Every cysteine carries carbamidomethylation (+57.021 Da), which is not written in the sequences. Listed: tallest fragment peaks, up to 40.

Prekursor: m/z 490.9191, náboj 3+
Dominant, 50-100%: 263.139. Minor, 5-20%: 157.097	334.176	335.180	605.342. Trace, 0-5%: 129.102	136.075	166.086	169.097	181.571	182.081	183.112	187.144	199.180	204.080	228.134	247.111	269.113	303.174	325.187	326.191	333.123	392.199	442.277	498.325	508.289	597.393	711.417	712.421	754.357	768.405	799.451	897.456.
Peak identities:
* 136.075 = imm(Y)
* 182.081 = y1
* 204.080 = a2
* 303.174 = y5^2+
* 333.123 = b3
* 508.289 = y4
* 605.342 = y5
* 768.405 = y6
Leading candidate: CATLKEYPAVRY
Confidence: 0.90
Mods: only the fixed ones; Matched intensity: 13%; Protein match: Syntaxin-binding protein 1 (STXBP1, P61764); Taxon: Homo sapiens; Order not shown by the fragments: C1-T3, L4-E6, A9-R11

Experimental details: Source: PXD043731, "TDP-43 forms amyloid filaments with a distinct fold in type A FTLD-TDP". This one is from Homo sapiens. enzyme=chymotrypsin. The measurements used Orbitrap Eclipse as the mass spectrometer and HCD for fragmentation.